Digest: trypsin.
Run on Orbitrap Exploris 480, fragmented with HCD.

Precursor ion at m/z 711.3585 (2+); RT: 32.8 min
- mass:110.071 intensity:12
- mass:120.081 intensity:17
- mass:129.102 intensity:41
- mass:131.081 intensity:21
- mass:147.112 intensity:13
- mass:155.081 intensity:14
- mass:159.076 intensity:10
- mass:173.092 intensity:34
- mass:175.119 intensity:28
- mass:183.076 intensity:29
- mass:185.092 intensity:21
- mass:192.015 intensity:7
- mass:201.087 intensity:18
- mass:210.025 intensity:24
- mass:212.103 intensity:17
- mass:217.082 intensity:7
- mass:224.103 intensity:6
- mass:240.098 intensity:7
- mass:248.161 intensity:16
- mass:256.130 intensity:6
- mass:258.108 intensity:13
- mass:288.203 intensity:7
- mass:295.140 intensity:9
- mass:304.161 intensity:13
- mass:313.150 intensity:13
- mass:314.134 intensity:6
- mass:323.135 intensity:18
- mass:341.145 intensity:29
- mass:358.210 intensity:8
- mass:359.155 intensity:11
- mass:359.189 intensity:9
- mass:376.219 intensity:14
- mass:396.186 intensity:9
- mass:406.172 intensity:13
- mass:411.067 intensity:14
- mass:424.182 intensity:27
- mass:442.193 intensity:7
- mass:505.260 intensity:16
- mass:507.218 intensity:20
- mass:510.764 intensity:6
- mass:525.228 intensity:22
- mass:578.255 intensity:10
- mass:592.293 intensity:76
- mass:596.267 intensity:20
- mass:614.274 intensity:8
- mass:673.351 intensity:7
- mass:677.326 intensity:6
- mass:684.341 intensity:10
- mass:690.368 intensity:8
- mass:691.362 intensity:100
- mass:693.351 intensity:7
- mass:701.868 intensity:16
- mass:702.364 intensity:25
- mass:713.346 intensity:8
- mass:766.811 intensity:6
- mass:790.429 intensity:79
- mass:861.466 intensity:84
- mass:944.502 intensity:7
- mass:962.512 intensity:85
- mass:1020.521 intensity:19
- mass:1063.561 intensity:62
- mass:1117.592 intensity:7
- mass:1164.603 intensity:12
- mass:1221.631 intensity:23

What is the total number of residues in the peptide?
Residue count: 14.

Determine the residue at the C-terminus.
K (lysine).

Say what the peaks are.
y1 +K at 147.112, y2 +T at 248.161, y3 +Q at 376.219, y4 +E at 505.260, y5 +S at 592.293, y6 +V at 691.362, y7 +V at 790.429, y8 +A at 861.466, y9 +T at 962.512, y10 +T at 1063.561, y11 +T at 1164.603, y12 +G at 1221.631, b2 +EA at 201.087, b3 +G at 258.108, b4 +T at 359.155, y1-H2O at 129.102, y3-H2O at 358.210, y3-NH3 at 359.189, y6-H2O at 673.351, y9-H2O at 944.502, b2-H2O at 183.076, b3-H2O at 240.098, b4-H2O at 341.145, b5-H2O at 442.193, b7-H2O at 614.274, b8-H2O at 713.346, a2 at 173.092, GT-CO internal at 131.081, GT internal at 159.076, SE internal at 217.082

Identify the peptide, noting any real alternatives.
EAGTTTAVVSEQTK 99%

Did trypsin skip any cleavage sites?
None present.

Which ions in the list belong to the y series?
y1, y2, y3, y4, y5, y6, y7, y8, y9, y10, y11 and y12.

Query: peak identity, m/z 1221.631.
m/z 1221.631 is y12: the last 12 residues (GTTTAVVSEQTK), charge 1+.